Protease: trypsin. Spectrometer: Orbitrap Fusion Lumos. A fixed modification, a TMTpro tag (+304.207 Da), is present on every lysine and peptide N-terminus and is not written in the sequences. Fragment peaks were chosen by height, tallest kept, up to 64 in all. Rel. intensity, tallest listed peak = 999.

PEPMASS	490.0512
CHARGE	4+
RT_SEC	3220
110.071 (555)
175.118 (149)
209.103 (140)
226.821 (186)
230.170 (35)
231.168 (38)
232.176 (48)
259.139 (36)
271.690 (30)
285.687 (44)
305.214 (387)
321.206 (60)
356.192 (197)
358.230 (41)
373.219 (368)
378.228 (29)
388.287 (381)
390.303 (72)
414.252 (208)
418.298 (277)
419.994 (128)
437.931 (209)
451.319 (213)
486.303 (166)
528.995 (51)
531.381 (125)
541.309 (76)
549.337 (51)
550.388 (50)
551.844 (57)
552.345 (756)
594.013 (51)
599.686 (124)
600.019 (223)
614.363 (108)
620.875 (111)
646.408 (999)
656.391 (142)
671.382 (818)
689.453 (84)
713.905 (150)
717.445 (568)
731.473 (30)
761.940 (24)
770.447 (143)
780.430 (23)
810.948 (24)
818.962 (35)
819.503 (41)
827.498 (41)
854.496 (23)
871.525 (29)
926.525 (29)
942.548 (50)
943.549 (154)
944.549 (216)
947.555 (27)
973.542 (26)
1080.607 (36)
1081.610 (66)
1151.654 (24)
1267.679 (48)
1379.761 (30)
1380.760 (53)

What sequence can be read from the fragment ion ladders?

Precursor (4+) at m/z 490.0512: neutral mass 1956.176 Da.

y series, C-terminal end first, starting from the mass of water plus a proton (19.018):
y1 175.118: +156.100 = R
y3 373.219: +198.101 = tentatively P + T, order unknown
y4 486.303: +113.084 = L/I
y5 614.363: +128.060 = Q
y6 671.382: +57.019 = G
From the last y ion to the whole peptide (MH+): 1285.80 = residues left unassigned

b series read N-terminus first; origin at a proton (1.007):
b1 418.298: +417.291 = L/I with the terminal +304.21
b2 531.381: +113.083 = L/I
b3 646.408: +115.027 = D
b4 717.445: +71.037 = A
b5 854.496: +137.051 = H

From b 854.496, y 671.382 and the neutral mass: 432.31 = K(+304.21)

These singly charged ions give only part of the sequence: LLDAHKGQL{198.101}R. Each L may be isoleucine.

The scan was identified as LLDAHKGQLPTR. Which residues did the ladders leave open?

PT weighs 198.100, for the gap of 198.101.
The peptide's calculated mass is 1956.177 Da.

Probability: 99%
Fragment annotation:
- immonium H, 110.071
- y1, 175.118
- internal-AH, 209.103
- y2-17, 259.139
- intact tag, 305.214
- y3-17, 356.192
- y3, 373.219
- a1, 390.303
- y8^3, 414.252
- b1, 418.298
- y9^3, 437.931
- y4, 486.303
- b9^3, 528.995
- b2, 531.381
- y7^2, 552.345
- y5, 614.363
- y8^2, 620.875
- b3, 646.408
- y9^2, 656.391
- y6, 671.382
- a4, 689.453
- y10^2, 713.905
- b4, 717.445
- internal-KGQL, 731.473
- y11-17^2, 761.940
- y11^2, 770.447
- b5, 854.496